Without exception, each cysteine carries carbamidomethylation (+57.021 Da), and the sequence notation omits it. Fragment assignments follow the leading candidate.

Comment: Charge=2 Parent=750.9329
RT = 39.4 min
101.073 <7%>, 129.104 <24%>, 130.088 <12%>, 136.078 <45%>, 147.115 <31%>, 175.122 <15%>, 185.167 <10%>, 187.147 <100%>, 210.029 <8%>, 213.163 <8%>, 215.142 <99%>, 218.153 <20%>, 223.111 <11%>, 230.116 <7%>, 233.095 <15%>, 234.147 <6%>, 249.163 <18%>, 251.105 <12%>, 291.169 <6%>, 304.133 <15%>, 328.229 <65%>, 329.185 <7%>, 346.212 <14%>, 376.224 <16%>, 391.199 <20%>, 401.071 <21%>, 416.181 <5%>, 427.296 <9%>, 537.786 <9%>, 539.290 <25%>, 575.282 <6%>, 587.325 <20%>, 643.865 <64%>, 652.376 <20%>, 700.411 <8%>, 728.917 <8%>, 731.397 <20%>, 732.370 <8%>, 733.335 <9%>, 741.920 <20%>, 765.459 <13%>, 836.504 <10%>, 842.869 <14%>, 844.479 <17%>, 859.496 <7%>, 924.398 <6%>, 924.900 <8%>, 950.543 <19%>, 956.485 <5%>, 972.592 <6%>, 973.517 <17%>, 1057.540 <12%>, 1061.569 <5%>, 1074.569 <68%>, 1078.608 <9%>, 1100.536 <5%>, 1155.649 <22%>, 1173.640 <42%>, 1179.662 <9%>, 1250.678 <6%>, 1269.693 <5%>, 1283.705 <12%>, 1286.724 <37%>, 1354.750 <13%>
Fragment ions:
147.115,y1
218.153,y2
346.212,y3
575.282,y5
731.397,y6
844.479,y7
973.517,y8
1074.569,y9
537.786,y9(2+)
1173.640,y10
587.325,y10(2+)
1286.724,y11
643.865,y11(2+)
700.411,y12(2+)
215.142,b2
328.229,b3
427.296,b4
1155.649,b10
1283.705,b11
1354.750,b12
129.104,y1-18
130.088,y1-17
329.185,y3-17
956.485,y8-17
1057.540,y9-17
1269.693,y11-17
187.147,a2
741.920,precursor-18(2+)
185.167,internal LV-28
213.163,internal LV
101.073,immonium Q
Top hit: TILVTEIRNDQAK
Reliability: 99%
Not ruled out: none close
Formula: C64H113N19O22
Error: +13.6 ppm
Bond coverage: 11 of 12
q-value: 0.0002
Source protein: Foldase protein PrsA (prsA, A0AAW9K2S6)
Species: Carnobacterium maltaromaticum
Observed mass: 1499.851 Da
Another precursor seems to contribute: YSATQNAIIYTQK (2+), giving b2 251.105, y3 376.224, y4 539.290, y5 652.376, y6 765.459, y7 836.504, y8 950.543, y9 1078.608

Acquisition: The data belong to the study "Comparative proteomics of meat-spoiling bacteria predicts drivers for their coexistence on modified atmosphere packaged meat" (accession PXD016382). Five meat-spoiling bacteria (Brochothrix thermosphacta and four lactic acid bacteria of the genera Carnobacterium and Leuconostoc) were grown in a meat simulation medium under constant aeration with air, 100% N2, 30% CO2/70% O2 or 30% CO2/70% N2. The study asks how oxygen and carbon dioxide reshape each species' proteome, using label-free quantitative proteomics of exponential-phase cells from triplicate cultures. Sample details: material: bacterial cells; medium: meat simulation medium; time: exponential growth phase. Peptides were produced with trypsin as the protease. Mass spectrometer Q Exactive HF-X, fragmentation HCD.